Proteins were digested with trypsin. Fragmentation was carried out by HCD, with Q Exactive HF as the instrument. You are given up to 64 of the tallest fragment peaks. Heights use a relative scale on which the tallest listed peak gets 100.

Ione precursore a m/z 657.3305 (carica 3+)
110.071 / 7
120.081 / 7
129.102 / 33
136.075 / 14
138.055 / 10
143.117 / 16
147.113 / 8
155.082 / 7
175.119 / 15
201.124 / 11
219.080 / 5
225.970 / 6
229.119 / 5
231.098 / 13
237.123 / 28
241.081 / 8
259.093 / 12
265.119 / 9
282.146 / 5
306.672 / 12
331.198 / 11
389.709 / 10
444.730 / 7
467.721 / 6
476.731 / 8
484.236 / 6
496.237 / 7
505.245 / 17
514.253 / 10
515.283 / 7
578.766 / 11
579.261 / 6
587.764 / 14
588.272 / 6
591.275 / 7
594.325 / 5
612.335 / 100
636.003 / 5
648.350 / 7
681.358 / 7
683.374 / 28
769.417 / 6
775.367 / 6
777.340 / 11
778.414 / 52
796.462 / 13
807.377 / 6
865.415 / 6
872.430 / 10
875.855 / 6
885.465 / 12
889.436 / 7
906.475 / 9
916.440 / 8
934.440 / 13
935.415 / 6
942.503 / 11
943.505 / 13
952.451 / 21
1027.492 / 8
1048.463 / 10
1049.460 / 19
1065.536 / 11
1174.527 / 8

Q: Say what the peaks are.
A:
147.11 → y1
331.20 → y3
515.28 → y5
612.34 → y6
306.67 → y6^2
683.37 → y7
796.46 → y8
943.51 → y9
259.09 → b2
484.24 → b4
1027.49 → b9
514.25 → b9^2
1174.53 → b10
587.76 → b10^2
129.10 → y1-H2O
594.33 → y6-H2O
241.08 → b2-H2O
505.25 → b9-H2O^2
578.77 → b10-H2O^2
579.26 → b10-NH3^2
231.10 → a2
636.00 → prec-CH4SO^3
282.15 → internal-PPS

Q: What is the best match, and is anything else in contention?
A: EEPKEELTAM(+15.99)LAPPSPSK (0.99)

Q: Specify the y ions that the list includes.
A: y1, y3, y5, y6, y7, y8 and y9.